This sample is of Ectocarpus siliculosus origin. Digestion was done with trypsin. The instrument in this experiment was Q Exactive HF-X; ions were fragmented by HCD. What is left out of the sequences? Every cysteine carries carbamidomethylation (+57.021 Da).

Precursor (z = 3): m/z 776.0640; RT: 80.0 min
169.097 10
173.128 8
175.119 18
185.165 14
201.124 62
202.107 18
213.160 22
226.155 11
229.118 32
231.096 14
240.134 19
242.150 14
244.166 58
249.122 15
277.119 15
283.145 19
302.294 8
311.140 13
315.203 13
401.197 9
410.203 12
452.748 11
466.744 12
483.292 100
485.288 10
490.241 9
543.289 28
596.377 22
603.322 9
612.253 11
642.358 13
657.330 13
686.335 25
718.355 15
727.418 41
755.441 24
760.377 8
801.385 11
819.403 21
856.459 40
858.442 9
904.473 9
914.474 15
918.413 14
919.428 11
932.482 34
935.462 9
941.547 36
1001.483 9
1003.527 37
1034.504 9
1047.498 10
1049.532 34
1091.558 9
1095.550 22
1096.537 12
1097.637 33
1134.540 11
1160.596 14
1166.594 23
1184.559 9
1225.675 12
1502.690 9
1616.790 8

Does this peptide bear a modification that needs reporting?
No, nothing to report.

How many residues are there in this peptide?
Length: 21 residues.

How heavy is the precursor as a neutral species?
2325.170 Da, which is the difference m/z − 1.00728 multiplied by 3.

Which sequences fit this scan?
VEPGPTHLDTIYFEMIPAAPK, 85%; or VEPGPTHLTDIYFEMIPAAPK, 15%

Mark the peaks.
483.29 [y5] | 201.12 [a2] | 244.17 [y2] | 727.42 [y7] | 856.46 [y8] | 1003.53 [y9] | 1049.53 [y19^2+] | 229.12 [b2] | 1166.59 [y10] | 596.38 [y6] | 240.13 [int. PAA] | 283.15 [int. YF-CO] | 277.12 [int. FE] | 718.36 [b7] | 249.12 [int. FE-CO] | 242.15 [y5^2+] | 1160.60 [b11] | 311.14 [int. YF] | 315.20 [y3] | 226.16 [y2-H2O] | 169.10 [int. PA] | 603.32 [int. PGPTHL] | 490.24 [int. PGPTH]
Likely co-fragmented peptide: VLLQGVSVLVGPVDR (2+), giving 175.12 [y1] | 213.16 [b2] | 543.29 [y5] | 642.36 [y6] | 755.44 [y7] | 941.55 [y9] | 1097.64 [y11]